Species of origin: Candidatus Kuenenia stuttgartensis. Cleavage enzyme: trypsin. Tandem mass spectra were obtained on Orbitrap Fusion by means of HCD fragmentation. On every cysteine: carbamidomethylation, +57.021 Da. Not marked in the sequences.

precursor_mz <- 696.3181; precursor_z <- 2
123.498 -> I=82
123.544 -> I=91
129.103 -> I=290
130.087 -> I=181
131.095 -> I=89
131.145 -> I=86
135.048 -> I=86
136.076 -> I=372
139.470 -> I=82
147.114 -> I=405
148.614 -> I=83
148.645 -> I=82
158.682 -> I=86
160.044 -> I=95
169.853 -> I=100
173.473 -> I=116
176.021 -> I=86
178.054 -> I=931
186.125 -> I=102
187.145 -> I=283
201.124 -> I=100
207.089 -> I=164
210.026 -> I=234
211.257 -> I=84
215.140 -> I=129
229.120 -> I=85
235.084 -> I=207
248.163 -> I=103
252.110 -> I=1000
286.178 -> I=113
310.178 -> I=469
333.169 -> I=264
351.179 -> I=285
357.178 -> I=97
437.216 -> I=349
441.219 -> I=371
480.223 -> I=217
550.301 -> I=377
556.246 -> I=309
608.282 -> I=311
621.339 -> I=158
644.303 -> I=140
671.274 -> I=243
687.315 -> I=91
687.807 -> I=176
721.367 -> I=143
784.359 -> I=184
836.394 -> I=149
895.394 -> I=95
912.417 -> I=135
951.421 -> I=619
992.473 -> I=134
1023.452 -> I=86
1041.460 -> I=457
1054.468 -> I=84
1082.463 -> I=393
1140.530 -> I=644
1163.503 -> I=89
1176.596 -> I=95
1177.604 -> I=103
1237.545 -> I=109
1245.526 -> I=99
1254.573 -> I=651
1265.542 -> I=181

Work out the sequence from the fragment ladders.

Precursor m/z 696.3181, charge 2+, neutral mass 1390.622 Da.

Stepping through the y ions from the C-terminus, beginning from water plus a proton (19.018):
y1 147.114: +128.096 = K
y2 310.178: +163.064 = Y
y3 441.219: +131.041 = M
y4 556.246: +115.027 = D
y5 671.274: +115.028 = D
y6 784.359: +113.085 = L/I
y7 912.417: +128.058 = Q
y8 1041.460: +129.043 = E
y9 1140.530: +99.070 = V
y10 1254.573: +114.043 = N
From the final y ion to the full peptide (MH+): 137.06 = H

Beginning at a proton (1.007), read the b ions from the N-terminus:
b2 252.110: +251.103 = a gap consistent with H + N
b3 351.179: +99.069 = V
b4 480.223: +129.044 = E
b5 608.282: +128.059 = Q
b6 721.367: +113.085 = L/I
b7 836.394: +115.027 = D
b8 951.421: +115.027 = D
b9 1082.463: +131.042 = M
b10 1245.526: +163.063 = Y
Gap from the last b ion to MH+ - H2O: 128.09 = K

Result: HNVEQIDDMYK, 1390.619 Da (calculated). Note that the steps do not separate L from I.

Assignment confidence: 0.99
Identified fragments: 129.103 y1-H2O+, 130.087 y1-NH3+, 136.076 immonium Y, 147.114 y1+, 201.124 internal VE-CO, 229.120 internal VE, 235.084 b2-NH3+, 252.110 b2+, 310.178 y2+, 333.169 b3-H2O+, 351.179 b3+, 357.178 internal VEQ, 441.219 y3+, 480.223 b4+, 556.246 y4+, 608.282 b5+, 671.274 y5+, 687.315 prec-H2O++, 687.807 prec-NH3++, 721.367 b6+, 784.359 y6+, 836.394 b7+, 895.394 y7-NH3+, 912.417 y7+, 951.421 b8+, 1023.452 y8-H2O+, 1041.460 y8+, 1054.468 a9+, 1082.463 b9+, 1140.530 y9+, 1237.545 y10-NH3+, 1245.526 b10+, 1254.573 y10+